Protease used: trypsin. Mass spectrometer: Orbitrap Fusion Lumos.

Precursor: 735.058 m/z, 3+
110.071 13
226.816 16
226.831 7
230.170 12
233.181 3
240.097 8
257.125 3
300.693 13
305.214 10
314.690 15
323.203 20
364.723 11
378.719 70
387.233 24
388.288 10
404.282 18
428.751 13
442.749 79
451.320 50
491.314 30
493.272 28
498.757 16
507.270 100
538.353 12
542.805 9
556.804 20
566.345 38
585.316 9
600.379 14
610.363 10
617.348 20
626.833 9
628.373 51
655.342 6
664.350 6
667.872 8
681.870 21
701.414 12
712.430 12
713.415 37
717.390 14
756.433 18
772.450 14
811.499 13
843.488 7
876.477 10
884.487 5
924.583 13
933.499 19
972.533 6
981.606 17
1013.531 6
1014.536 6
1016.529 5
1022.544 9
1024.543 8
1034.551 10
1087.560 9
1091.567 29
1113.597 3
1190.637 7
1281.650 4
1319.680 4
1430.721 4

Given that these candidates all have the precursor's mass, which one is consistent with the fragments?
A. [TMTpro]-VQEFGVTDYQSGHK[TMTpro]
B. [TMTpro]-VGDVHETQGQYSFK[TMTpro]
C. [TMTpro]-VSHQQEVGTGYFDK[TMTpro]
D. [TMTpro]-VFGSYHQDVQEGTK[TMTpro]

C, [TMTpro]-VSHQQEVGTGYFDK[TMTpro]. How many b and y ions match? 3 for A, 2 for B, 22 for C and 2 for D.

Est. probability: 99%
Assigned peaks: [(451.320, "y1"), (566.345, "y2"), (713.415, "y3"), (876.477, "y4"), (933.499, "y5"), (1034.551, "y6"), (1091.567, "y7"), (1190.637, "y8"), (1319.680, "y9"), (404.282, "b1"), (491.314, "b2"), (628.373, "b3"), (314.690, "b3²⁺"), (756.433, "b4"), (378.719, "b4²⁺"), (884.487, "b5"), (442.749, "b5²⁺"), (1013.531, "b6"), (507.270, "b6²⁺"), (556.804, "b7²⁺"), (585.316, "b8²⁺"), (664.350, "b10²⁺"), (1016.529, "y6-H2O"), (1430.721, "y10-NH3"), (610.363, "b3-H2O"), (498.757, "b6-NH3²⁺"), (626.833, "b9-H2O²⁺"), (655.342, "b10-H2O²⁺"), (600.379, "a3"), (257.125, "internal QQ"), (110.071, "imm H"), (305.214, "whole tag"), (1014.536, "b6 isotope")]